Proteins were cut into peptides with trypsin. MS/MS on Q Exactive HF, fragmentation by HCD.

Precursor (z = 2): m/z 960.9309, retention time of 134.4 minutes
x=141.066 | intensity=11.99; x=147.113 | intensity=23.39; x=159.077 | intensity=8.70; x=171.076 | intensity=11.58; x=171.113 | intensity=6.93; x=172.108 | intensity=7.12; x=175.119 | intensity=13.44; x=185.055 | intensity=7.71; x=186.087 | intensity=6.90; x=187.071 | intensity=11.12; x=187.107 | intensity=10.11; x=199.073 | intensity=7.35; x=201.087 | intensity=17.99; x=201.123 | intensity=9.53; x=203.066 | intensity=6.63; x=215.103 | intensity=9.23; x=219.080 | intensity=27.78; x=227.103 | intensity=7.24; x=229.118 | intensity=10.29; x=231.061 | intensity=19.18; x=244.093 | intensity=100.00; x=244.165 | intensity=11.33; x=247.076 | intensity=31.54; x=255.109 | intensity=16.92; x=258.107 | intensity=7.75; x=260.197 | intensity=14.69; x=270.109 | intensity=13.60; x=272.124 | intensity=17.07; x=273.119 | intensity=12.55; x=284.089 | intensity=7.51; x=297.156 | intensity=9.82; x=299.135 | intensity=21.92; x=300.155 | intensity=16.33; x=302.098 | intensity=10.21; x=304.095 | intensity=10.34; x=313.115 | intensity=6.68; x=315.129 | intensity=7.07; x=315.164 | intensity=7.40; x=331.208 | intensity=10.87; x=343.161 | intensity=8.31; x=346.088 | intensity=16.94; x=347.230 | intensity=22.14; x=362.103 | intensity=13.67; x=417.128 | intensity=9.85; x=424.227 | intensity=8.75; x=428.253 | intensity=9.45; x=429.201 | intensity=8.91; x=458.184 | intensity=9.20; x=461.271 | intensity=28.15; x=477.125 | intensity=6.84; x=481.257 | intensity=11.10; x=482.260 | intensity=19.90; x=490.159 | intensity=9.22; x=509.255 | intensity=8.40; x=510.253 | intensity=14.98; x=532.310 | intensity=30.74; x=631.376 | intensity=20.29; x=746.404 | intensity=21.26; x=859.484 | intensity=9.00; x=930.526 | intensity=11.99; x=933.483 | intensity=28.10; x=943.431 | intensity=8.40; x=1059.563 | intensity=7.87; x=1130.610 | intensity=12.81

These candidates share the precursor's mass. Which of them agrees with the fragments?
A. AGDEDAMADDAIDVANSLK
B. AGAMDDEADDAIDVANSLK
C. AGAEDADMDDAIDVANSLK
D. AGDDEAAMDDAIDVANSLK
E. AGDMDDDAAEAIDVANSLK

E, which is AGDMDDDAAEAIDVANSLK.

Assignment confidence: 0.99
Fragment ions: 244.093 = b3, 532.310 = y5, 461.271 = y4, 147.113 = y1, 347.230 = y3, 746.404 = y7, 631.376 = y6, 272.124 = internal AAE, 346.088 = internal DDD, 255.109 = internal ANS-H2O, 300.155 = internal AID, 260.197 = y2, 362.103 = internal DMD, 1130.610 = y11, 273.119 = internal ANS, 930.526 = y9, 304.095 = internal GDM, 302.098 = internal DDA, 417.128 = internal DDDA, 297.156 = internal NSL-H2O, 490.159 = b5, 859.484 = y8, 429.201 = internal EAID, 343.161 = internal AAEA, 1059.563 = y10, 258.107 = internal DAA, 315.164 = internal NSL, 477.125 = internal DMDD